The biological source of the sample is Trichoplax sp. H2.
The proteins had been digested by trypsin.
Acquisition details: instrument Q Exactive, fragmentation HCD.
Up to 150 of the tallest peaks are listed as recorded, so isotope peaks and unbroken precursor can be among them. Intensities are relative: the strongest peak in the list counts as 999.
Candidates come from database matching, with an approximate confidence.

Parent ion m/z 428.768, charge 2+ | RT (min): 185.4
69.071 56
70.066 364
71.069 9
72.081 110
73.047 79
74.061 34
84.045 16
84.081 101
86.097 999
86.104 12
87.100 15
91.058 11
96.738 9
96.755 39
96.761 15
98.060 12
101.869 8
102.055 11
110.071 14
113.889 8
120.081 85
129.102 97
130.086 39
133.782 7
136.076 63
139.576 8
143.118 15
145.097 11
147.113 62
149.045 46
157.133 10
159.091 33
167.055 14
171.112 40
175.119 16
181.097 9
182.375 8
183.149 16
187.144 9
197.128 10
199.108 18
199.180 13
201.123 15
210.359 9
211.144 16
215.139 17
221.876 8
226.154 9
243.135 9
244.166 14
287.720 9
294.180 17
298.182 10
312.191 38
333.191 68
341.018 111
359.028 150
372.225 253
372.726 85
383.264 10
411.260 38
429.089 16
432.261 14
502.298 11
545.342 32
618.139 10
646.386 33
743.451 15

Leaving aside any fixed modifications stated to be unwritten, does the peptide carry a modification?
No modification to report.

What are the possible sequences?
IPTLVWK (prob. 99%)

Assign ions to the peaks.
- Imm-P, 70.066
- Imm-P 13C, 71.069
- Imm-V, 72.081
- Imm-T, 74.061
- Imm-K-NH3, 84.081
- Imm-L/I, 86.097
- Imm-L/I 13C, 87.100
- y(1)-H2O, 129.102
- y(1)-NH3, 130.086
- y(1), 147.113
- Imm-W, 159.091
- internal PT-CO, 171.112
- internal PT-H2O, 181.097
- a(2), 183.149
- internal TL-CO, 187.144
- internal TL-H2O, 197.128
- internal PT, 199.108
- b(2), 211.144
- internal TL, 215.139
- b(3)-H2O, 294.180
- b(3), 312.191
- y(2), 333.191
- y(6)²⁺, 372.225
- y(6)²⁺ 13C, 372.726
- internal PTLV, 411.260
- y(3), 432.261
- y(4), 545.342
- y(5), 646.386
- y(6), 743.451

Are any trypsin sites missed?
No.

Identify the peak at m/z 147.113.
The ion y(1) gives the peak at m/z 147.113; it corresponds to the last residue (K), charge 1+.

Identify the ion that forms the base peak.
m/z 86.097 = Imm-L/I; the immonium ion of leucine or isoleucine.